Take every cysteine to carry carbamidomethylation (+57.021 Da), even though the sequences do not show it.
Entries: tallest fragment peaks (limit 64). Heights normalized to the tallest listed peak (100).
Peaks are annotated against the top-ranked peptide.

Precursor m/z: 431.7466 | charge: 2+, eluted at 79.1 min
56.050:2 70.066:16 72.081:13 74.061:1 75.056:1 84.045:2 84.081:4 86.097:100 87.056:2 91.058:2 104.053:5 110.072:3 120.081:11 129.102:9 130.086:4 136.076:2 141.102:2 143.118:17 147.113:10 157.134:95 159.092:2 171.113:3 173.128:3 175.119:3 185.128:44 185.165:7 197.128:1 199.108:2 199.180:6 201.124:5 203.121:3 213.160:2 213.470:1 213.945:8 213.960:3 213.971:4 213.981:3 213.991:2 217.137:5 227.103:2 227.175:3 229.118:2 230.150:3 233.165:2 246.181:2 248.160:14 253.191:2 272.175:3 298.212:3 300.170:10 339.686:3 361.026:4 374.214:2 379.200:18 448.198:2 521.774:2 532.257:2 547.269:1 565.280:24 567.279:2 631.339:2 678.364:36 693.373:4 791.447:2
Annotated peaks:
imm. T 74.061
imm. K-NH3 84.081
imm. L/I 86.097
imm. M 104.053
y1-H2O 129.102
y1-NH3 130.086
y1 147.113
a2 157.134
imm. W 159.092
b2 185.128
internal LL-CO 199.180
internal LL 227.175
y2-H2O 230.150
y2 248.160
internal LW-CO 272.175
b3 298.212
internal LW 300.170
y5 2+ 339.686
y3 379.200
internal LWMT 532.257
y4-H2O 547.269
y4 565.280
y5 678.364
y6 791.447
Proposed peptide: ALLWMTK, high, 99%
Molecular formula: C41H67N9O9S; Calculated monoisotopic mass: 861.4782 Da; Precursor mass error: +0.5 ppm; Matched intensity: 72%; Cleavages seen: 6 of 6; Organism: Cryptococcus neoformans; Measured neutral mass: 861.479 Da; Stretches of unproven order: none

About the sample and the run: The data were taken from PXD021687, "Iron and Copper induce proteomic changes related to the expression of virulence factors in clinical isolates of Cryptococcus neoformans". The sample was prepared from Cryptococcus neoformans VNI. Sample conditions: strain: clinical isolate 2807 (VNI); material: cytoplasmic protein extract of yeast cells; medium: minimal medium. Protein digestion was performed with trypsin. MS instrument: Q Exactive HF.